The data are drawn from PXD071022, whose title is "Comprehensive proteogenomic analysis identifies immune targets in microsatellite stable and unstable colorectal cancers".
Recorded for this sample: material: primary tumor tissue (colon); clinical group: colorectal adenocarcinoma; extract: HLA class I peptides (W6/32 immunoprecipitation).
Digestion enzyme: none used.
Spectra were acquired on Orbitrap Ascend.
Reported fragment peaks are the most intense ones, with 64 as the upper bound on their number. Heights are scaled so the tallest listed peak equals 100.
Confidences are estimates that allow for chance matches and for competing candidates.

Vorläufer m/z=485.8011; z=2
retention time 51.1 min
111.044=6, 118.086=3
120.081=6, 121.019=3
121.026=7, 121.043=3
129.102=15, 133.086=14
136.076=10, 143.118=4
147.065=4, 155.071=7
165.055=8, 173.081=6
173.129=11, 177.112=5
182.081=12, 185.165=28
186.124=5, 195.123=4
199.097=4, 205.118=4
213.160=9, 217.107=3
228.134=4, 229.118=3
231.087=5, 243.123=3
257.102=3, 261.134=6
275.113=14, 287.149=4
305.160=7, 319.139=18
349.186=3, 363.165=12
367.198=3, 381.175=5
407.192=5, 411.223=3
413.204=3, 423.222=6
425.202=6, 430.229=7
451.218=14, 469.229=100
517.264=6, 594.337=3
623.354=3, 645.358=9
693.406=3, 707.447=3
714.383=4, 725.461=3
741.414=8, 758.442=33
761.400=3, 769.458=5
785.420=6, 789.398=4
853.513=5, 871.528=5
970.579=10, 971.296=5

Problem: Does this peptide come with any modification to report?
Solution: None.

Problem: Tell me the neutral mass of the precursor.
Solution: 969.588 Da, found by subtracting 1.00728 from the m/z and multiplying the difference by 2.

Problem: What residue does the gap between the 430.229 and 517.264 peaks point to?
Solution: The two peaks differ by 87.035; this matches serine (S), residue mass 87.032.

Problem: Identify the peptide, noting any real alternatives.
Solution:
1. VLLKSPSQV (prob. 99%)

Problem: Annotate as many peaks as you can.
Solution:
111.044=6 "none", 118.086=3 "y1"
120.081=6 "none", 121.019=3 "none"
121.026=7 "none", 121.043=3 "none"
129.102=15 "none", 133.086=14 "none"
136.076=10 "none", 143.118=4 "none"
147.065=4 "none", 155.071=7 "none"
165.055=8 "none", 173.081=6 "none"
173.129=11 "none", 177.112=5 "none"
182.081=12 "none", 185.165=28 "a2"
186.124=5 "none", 195.123=4 "none"
199.097=4 "none", 205.118=4 "none"
213.160=9 "b2", 217.107=3 "none"
228.134=4 "y2-H2O", 229.118=3 "y2-NH3"
231.087=5 "none", 243.123=3 "none"
257.102=3 "none", 261.134=6 "none"
275.113=14 "none", 287.149=4 "none"
305.160=7 "none", 319.139=18 "none"
349.186=3 "none", 363.165=12 "none"
367.198=3 "none", 381.175=5 "none"
407.192=5 "none", 411.223=3 "none"
413.204=3 "y4-NH3", 423.222=6 "none"
425.202=6 "none", 430.229=7 "y4"
451.218=14 "none", 469.229=100 "none"
517.264=6 "y5", 594.337=3 "none"
623.354=3 "none", 645.358=9 "y6"
693.406=3 "none", 707.447=3 "b7-H2O"
714.383=4 "none", 725.461=3 "b7"
741.414=8 "y7-NH3", 758.442=33 "y7"
761.400=3 "none", 769.458=5 "none"
785.420=6 "none", 789.398=4 "none"
853.513=5 "b8", 871.528=5 "y8"
970.579=10 "none", 971.296=5 "none"

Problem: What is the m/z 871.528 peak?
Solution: Assignment for m/z 871.528: y8, i.e. the last 8 residues (LLKSPSQV), charge 1+.

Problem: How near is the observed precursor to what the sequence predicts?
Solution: The theoretical m/z is 485.8002, which gives an error of +1.8 ppm.

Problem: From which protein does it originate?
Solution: Receptor tyrosine-protein kinase erbB-3 (ERBB3, P21860), residues 840 to 848.

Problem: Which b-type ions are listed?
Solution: b2, b7 and b8.